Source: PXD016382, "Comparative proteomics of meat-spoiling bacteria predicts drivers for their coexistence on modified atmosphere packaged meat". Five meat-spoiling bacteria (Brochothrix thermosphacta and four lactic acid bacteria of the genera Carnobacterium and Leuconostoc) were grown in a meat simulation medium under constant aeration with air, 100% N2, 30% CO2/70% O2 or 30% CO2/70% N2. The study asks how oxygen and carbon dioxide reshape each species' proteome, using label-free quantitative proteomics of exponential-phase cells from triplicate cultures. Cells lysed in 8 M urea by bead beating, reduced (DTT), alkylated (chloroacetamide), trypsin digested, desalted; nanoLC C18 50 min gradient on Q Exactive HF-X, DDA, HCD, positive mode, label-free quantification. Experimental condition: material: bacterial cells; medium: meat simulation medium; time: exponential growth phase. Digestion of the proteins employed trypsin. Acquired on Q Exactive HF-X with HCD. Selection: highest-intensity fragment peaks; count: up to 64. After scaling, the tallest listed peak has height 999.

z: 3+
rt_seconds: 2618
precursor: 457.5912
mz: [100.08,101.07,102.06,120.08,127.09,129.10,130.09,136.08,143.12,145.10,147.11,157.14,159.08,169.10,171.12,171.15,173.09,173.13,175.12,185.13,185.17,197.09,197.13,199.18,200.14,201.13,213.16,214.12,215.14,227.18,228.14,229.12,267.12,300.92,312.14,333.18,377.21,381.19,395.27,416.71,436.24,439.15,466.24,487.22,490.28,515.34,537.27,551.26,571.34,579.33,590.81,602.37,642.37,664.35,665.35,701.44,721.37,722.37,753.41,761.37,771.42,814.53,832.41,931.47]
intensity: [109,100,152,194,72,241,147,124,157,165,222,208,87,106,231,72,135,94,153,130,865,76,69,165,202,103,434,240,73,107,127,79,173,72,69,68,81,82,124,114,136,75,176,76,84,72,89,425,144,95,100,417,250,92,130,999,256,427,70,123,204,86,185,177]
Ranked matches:
1) VNLIVASHGDFAK (near certain)
Chemical formula: C62H99N17O18
Fragment ions: 129.10 y1-H2O; 214.12 b2; 147.11 y1; 200.14 y2-H2O; 120.08 imm F; 832.41 y8; 931.47 y9; 466.24 y9 2+; 130.09 y1-NH3; 761.37 y7; 416.71 y8 2+; 201.13 y2-NH3; 579.33 y11 2+; 537.27 y5; 381.19 y7 2+; 197.09 b2-NH3